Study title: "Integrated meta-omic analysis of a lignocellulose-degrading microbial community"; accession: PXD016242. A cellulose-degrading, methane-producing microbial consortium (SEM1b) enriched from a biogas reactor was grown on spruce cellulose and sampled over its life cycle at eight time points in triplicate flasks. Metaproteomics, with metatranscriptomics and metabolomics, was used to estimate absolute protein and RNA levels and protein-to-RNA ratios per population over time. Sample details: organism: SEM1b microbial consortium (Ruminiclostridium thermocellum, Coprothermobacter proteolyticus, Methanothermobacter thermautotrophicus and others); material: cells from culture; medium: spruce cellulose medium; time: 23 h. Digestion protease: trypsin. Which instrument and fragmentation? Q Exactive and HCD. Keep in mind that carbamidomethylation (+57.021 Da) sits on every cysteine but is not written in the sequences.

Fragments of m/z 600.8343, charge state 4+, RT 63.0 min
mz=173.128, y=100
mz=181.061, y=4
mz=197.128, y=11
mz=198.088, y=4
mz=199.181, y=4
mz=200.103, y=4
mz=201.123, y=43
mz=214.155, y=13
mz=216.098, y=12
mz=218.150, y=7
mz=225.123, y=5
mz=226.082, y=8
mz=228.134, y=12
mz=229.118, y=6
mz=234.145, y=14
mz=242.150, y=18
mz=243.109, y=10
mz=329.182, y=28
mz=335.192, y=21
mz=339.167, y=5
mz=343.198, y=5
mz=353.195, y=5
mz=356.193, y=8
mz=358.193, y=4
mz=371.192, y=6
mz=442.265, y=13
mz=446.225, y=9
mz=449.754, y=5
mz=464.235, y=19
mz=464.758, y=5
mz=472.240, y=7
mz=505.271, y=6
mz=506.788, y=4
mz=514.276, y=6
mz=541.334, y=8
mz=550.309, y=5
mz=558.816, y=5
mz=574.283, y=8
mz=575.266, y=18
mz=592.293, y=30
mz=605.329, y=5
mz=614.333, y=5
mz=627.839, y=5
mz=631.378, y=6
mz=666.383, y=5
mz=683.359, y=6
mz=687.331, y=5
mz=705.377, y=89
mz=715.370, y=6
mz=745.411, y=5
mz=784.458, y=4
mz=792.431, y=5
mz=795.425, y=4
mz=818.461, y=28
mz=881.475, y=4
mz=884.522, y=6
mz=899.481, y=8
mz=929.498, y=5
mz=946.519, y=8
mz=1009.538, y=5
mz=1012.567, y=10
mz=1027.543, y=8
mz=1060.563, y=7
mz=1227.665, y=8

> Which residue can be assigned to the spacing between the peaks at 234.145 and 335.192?
The residue mass of threonine (T) is 101.048, which matches the gap of 101.047.

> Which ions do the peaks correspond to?
a2 at 173.128, y6 at 705.377, b2 at 201.123, y5 at 592.293, y7 at 818.461, b3 at 329.182, y3 at 335.192, y4 at 464.235, int. QI at 242.150, y5-NH3 at 575.266, y2 at 234.145, int. QI-CO at 214.155, b4 at 442.265, int. SQ at 216.098, int. VQ at 228.134, int. NQ at 243.109, b9 at 1012.567, y4-H2O at 446.225, y8 at 946.519, y5-H2O at 574.283, b5 at 541.334, b11 at 1227.665, int. QIN at 356.193, y9 at 1060.563, int. KDVE at 472.240, int. LQE at 371.192, int. VE at 229.118, y8-NH3 at 929.498, b11-H2O++ at 605.329, int. VKD at 343.198, y6++ at 353.195, y8-H2O++ at 464.758, b11++ at 614.333, b7 at 784.458, int. SQ-H2O at 198.088, b9++ at 506.788

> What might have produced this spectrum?
TVQIVKDVESQINQILQETSK
Probability: 0.99

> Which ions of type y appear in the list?
y2, y3, y4, y5, y6, y7, y8 and y9.